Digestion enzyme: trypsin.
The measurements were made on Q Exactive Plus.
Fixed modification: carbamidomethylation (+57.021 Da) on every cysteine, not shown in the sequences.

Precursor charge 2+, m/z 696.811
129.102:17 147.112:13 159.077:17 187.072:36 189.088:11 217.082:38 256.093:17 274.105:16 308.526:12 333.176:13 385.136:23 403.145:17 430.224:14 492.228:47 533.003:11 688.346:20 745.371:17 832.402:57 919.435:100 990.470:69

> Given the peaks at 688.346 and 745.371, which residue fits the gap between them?
Spacing 57.025 -> glycine (G), residue mass 57.021.

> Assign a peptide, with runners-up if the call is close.
ADSEASSGPVTEDK 0.99

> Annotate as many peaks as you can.
129.102 y1-H2O
147.112 y1
159.077 a2
187.072 b2
189.088 SE-CO internal
217.082 SE internal
256.093 b3-H2O
274.105 b3
385.136 b4-H2O
403.145 b4
492.228 y4
688.346 y6
745.371 y7
832.402 y8
919.435 y9
990.470 y10

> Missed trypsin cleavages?
Missed sites: 0.

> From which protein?
SLIT-ROBO Rho GTPase-activating protein 1 (Srgap1, Q91Z69), residues 791 to 804.

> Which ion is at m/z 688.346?
Identity of m/z 688.346: y6 - the last 6 residues (PVTEDK), charge 1+.